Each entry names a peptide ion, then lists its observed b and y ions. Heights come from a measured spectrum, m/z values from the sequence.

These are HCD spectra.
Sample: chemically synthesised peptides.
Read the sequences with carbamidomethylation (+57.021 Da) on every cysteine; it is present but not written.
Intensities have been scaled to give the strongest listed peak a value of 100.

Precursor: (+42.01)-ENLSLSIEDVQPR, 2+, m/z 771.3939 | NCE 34
175.119 10 y_1
272.172 51 y_2
286.103 96 b_2
399.187 53 b_3
400.230 24 y_3
486.219 26 b_4
499.299 40 y_4
599.304 2 b_5
614.326 23 y_5
686.336 5 b_6
743.368 53 y_6
856.452 35 y_7
943.484 100 y_8
1056.568 42 y_9
1143.600 61 y_10
1256.684 3 y_11

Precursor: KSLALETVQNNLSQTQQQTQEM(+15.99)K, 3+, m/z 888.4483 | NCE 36
147.113 49 y_1
216.134 16 b_2
294.148 82 y_2
400.255 49 b_4
423.191 33 y_3
513.340 70 b_5
551.249 49 y_4
599.825 30 b_11^2+
642.382 61 b_6
652.297 71 y_5
656.367 30 b_12^2+
743.430 34 b_7
780.356 58 y_6
842.498 100 b_8
908.414 37 y_7
970.557 50 b_9
1036.473 26 y_8
1084.600 33 b_10
1137.521 37 y_9
1198.643 43 b_11
1311.727 21 b_12
1352.611 24 y_11

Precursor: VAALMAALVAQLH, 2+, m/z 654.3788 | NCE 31
156.077 38 y_1
171.113 44 b_2
242.150 100 b_3
269.161 17 y_2
355.234 34 b_4
397.219 17 y_3
468.257 43 y_4
486.274 14 b_5
557.312 14 b_6
567.325 38 y_5
628.349 11 b_7
680.409 32 y_6
741.433 8 b_8
751.446 46 y_7
822.483 69 y_8
840.501 2 b_9
911.538 2 b_10
953.524 59 y_9
1066.608 15 y_10
1137.645 12 y_11

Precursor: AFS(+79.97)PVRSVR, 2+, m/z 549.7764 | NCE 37
175.119 53 y_1
219.113 6 b_2
259.164 2 y_4^2+
274.187 3 y_2
308.698 1 y_5^2+
357.224 100 y_6^2+
361.219 15 y_3
517.320 3 y_4
713.442 20 y_6

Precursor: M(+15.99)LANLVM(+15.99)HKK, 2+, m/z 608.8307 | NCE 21
147.113 50 y_1
261.127 67 b_2
275.208 25 y_2
332.164 67 b_3
412.267 25 y_3
446.207 17 b_4
478.771 42 y_8^2+
535.778 83 b_9^2+
559.302 83 y_4
658.370 50 y_5
771.455 33 y_6
885.497 100 y_7
942.454 25 b_8
956.535 92 y_8
1070.549 42 b_9

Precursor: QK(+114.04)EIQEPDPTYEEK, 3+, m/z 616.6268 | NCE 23
276.155 3 y_2
307.169 2 b_4^2+
371.204 17 b_2
383.685 22 y_6^2+
405.198 2 y_3
435.719 21 b_6^2+
441.198 2 y_7^2+
484.246 3 b_7^2+
489.724 100 y_8^2+
500.246 3 b_3
541.759 3 b_8^2+
554.246 3 y_9^2+
568.261 3 y_4
613.330 7 b_4
669.309 3 y_5
741.389 13 b_5
766.362 54 y_6
870.432 35 b_6
881.389 11 y_7
978.441 78 y_8
1082.511 4 b_8
1107.484 8 y_9